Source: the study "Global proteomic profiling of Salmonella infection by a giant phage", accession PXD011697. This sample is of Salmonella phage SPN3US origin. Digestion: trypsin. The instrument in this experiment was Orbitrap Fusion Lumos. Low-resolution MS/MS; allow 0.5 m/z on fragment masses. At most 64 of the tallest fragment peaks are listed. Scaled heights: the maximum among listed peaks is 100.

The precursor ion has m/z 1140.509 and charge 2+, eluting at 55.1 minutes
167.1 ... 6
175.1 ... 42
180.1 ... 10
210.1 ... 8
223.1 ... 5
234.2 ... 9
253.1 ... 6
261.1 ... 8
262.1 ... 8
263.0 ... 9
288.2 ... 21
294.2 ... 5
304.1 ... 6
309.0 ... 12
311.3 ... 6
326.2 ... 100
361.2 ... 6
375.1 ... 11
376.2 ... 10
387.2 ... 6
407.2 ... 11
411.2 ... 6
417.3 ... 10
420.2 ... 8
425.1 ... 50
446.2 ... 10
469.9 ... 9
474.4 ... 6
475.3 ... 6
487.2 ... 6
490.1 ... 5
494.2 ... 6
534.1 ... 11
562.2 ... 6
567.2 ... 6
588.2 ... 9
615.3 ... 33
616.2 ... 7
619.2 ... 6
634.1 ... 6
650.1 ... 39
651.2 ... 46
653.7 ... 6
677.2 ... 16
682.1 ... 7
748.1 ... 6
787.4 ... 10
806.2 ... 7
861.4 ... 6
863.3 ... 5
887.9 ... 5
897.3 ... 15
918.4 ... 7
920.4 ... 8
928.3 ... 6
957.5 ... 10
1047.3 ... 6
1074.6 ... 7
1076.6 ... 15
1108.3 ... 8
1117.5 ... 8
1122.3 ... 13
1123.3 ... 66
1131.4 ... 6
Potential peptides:
- MH(+57.02)VHDENNEC(+57.02)GIGDVVEIR | about even
- (+57.02)-MHVHDENNEC(+57.02)GIGDVVEIR | less likely
Peak identities (top candidate): 175.1 (y1) | 288.2 (y2) | 326.2 (b2) | 407.2 (b3-H2O) | 417.3 (y3) | 425.1 (b3) | 562.2 (b4) | 615.3 (y5) | 616.2 (y5 isotope) | 677.2 (b5) | 787.4 (y7) | 806.2 (b6) | 920.4 (b7) | 957.5 (y9) | 1117.5 (y10)